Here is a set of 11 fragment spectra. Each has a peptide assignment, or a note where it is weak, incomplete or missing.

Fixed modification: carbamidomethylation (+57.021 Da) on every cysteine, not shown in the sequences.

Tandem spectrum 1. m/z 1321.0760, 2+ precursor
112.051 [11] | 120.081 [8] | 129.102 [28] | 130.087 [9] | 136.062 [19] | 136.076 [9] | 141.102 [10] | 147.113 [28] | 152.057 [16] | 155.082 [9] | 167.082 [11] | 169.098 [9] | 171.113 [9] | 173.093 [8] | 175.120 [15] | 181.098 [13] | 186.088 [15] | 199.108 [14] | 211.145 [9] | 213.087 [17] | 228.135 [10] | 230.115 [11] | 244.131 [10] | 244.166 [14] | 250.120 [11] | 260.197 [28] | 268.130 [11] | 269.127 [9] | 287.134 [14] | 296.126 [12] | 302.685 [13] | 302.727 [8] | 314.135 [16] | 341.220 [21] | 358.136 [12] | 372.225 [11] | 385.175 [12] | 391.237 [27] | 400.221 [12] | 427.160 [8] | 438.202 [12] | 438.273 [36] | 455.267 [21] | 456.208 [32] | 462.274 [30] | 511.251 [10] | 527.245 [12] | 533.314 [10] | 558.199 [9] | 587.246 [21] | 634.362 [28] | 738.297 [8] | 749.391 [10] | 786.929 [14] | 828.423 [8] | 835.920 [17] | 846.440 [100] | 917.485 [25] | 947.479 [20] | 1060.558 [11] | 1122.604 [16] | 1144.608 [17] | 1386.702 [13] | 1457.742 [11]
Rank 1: unknown

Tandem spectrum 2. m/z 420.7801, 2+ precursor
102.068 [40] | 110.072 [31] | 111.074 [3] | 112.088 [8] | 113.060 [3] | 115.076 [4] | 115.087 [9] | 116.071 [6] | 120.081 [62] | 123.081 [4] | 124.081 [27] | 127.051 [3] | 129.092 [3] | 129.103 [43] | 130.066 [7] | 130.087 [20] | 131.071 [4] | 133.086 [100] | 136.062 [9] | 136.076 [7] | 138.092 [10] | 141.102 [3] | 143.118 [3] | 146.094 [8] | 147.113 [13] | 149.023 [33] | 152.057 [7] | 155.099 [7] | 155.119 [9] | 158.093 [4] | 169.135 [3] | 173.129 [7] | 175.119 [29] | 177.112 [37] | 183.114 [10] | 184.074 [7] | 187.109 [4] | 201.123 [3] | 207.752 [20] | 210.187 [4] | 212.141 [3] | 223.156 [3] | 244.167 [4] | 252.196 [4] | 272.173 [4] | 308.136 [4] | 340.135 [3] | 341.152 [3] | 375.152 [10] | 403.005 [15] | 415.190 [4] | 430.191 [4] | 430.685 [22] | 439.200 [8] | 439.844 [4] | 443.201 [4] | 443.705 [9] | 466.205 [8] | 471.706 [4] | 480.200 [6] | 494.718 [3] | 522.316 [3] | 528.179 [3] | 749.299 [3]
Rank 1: not identified

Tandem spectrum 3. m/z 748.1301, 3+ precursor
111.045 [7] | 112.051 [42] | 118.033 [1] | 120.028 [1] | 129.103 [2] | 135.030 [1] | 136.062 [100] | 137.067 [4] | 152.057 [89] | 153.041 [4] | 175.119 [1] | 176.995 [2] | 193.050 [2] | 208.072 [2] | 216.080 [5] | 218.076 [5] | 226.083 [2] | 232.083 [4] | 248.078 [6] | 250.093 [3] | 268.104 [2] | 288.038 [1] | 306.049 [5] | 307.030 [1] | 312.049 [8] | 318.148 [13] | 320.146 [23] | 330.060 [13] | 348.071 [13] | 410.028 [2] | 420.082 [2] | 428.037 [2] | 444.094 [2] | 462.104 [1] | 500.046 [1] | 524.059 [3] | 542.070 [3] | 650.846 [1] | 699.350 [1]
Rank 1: unknown

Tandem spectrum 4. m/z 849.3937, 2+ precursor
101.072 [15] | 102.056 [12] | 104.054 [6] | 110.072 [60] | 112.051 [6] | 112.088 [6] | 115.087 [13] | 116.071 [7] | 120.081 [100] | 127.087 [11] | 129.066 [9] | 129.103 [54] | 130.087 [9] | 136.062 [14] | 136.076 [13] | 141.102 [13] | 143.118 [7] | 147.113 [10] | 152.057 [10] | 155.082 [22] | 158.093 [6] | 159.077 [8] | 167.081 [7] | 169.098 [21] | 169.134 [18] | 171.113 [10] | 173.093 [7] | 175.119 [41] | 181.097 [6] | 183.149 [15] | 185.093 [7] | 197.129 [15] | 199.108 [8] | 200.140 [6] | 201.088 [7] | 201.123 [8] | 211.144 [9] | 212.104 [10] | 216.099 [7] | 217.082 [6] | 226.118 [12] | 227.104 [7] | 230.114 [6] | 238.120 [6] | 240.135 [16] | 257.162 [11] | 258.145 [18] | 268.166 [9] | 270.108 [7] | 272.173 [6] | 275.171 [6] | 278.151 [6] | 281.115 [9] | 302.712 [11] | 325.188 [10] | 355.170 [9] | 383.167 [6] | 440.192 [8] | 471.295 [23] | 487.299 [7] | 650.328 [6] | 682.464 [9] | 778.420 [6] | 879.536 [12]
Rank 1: no reliable match

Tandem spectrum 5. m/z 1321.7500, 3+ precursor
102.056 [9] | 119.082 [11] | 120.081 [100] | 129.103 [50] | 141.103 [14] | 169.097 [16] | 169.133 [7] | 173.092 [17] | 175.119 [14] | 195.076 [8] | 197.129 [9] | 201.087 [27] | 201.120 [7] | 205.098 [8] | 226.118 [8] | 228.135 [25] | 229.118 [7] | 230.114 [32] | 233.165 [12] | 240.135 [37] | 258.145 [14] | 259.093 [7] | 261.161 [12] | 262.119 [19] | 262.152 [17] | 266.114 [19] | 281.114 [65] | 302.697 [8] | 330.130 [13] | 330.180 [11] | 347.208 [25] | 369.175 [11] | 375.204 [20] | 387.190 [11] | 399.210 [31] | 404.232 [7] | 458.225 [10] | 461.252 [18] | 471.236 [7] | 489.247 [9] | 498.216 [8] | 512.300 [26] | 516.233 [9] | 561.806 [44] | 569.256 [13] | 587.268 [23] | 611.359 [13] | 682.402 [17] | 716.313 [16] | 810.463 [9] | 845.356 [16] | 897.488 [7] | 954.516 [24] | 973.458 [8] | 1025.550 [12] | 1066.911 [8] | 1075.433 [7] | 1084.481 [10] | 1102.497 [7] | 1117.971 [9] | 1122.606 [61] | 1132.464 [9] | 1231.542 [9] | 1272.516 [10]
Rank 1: none found

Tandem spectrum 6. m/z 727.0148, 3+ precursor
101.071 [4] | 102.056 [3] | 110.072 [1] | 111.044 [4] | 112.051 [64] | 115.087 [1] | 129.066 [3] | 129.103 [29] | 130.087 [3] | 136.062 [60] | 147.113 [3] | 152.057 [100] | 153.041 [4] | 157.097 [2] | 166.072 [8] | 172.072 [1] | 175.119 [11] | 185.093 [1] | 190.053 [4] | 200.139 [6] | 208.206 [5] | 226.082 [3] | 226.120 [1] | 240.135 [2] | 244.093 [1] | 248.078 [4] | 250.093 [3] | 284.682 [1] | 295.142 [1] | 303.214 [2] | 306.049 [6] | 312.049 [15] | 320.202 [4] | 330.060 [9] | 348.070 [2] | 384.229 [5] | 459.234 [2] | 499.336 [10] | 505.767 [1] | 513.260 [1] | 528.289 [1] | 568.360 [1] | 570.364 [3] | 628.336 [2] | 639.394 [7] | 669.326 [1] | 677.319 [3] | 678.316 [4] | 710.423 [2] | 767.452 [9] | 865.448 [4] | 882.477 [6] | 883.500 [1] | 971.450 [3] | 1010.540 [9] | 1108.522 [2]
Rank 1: not identified

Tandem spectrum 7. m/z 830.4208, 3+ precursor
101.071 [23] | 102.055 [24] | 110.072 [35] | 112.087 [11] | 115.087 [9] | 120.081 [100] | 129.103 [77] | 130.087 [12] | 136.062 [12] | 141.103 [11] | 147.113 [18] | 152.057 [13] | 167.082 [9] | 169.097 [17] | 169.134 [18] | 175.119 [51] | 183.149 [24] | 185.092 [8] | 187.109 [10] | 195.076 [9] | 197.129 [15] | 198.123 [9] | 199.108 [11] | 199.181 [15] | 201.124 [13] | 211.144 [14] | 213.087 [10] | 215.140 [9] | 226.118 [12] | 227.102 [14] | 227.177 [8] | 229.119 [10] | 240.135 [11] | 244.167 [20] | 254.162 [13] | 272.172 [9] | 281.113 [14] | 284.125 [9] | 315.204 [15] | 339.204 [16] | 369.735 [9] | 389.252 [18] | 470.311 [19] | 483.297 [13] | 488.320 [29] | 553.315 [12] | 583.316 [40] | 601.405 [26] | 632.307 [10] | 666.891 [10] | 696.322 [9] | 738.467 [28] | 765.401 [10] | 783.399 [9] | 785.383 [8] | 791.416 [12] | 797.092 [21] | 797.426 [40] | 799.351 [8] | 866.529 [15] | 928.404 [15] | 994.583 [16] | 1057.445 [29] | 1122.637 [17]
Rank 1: none found

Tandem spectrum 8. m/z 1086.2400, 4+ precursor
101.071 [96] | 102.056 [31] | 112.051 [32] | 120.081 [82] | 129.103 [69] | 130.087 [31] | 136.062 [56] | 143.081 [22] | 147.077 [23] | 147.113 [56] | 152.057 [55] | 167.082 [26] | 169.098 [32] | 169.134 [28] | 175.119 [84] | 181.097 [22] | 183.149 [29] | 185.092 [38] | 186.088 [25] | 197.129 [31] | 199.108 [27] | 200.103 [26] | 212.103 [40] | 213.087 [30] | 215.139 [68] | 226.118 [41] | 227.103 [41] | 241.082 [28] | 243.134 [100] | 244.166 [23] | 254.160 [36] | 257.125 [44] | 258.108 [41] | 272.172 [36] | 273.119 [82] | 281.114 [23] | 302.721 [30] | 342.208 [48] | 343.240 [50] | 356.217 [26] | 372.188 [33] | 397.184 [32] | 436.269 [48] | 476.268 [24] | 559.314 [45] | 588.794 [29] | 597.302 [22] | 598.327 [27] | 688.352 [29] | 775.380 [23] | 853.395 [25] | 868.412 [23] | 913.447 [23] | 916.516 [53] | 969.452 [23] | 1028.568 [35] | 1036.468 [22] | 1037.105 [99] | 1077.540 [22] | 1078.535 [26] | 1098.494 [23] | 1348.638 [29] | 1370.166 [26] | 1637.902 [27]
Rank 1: unidentified

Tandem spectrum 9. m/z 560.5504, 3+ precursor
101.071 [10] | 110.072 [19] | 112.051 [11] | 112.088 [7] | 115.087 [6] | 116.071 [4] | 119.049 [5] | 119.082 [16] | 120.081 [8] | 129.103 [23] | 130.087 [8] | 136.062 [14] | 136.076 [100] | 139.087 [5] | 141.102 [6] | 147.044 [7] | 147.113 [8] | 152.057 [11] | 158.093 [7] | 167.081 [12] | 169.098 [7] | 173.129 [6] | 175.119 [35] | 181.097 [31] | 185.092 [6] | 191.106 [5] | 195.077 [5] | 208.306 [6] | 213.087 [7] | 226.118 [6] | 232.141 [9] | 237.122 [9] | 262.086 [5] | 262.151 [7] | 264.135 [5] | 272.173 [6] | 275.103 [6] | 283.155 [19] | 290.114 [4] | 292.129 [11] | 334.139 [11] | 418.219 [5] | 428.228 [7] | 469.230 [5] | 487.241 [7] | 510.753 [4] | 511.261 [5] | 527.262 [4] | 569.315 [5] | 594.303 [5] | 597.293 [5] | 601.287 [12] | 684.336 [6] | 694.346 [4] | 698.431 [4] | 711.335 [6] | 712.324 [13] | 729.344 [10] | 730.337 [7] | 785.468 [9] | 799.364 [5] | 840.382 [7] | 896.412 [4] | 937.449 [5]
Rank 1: PEPQT[+79.9663]DDSEDDVPR (25%) or something unlisted (75%)
What each peak is: 101.071 (imm Q); 112.088 (imm R-NH3); 158.093 (y1-NH3); 175.119 (y1); 272.173 (y2); 601.287 (y5); 712.324 (y6-H2O); 730.337 (y6); 799.364 (y7-H2O)

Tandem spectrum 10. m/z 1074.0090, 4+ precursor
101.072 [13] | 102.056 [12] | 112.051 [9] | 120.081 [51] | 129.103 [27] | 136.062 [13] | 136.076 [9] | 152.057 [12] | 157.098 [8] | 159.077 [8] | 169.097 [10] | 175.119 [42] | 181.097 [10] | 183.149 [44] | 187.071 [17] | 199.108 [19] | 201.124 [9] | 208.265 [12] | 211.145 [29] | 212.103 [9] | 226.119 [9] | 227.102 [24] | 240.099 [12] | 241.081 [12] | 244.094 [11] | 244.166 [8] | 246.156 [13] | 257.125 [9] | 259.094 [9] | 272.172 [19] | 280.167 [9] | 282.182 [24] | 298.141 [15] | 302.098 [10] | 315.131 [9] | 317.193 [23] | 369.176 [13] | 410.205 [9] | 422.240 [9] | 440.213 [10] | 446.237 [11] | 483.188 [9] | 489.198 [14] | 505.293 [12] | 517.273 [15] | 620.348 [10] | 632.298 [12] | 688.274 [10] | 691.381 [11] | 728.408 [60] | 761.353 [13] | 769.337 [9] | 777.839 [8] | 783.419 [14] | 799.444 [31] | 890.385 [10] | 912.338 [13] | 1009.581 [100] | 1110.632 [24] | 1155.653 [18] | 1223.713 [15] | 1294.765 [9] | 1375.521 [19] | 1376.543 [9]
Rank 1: none found

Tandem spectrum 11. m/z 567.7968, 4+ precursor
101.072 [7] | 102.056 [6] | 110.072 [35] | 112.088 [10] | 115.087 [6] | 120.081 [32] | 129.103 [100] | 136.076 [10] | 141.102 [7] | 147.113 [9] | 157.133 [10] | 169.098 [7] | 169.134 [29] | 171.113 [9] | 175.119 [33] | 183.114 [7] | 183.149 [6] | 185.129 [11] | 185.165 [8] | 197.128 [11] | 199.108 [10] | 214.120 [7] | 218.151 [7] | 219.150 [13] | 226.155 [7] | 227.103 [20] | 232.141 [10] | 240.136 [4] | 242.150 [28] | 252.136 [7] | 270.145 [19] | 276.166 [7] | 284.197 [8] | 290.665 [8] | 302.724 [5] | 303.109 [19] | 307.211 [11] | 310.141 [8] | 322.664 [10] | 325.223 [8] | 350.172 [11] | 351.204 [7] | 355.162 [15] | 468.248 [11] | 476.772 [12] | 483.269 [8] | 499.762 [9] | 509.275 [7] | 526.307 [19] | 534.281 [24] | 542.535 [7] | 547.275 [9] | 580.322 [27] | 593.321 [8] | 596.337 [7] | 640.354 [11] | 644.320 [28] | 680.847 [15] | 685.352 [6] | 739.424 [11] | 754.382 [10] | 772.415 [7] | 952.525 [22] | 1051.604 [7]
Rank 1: unassigned

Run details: The sample comes from Neurospora crassa. Peptides were produced with trypsin as the protease. Spectra from Q Exactive.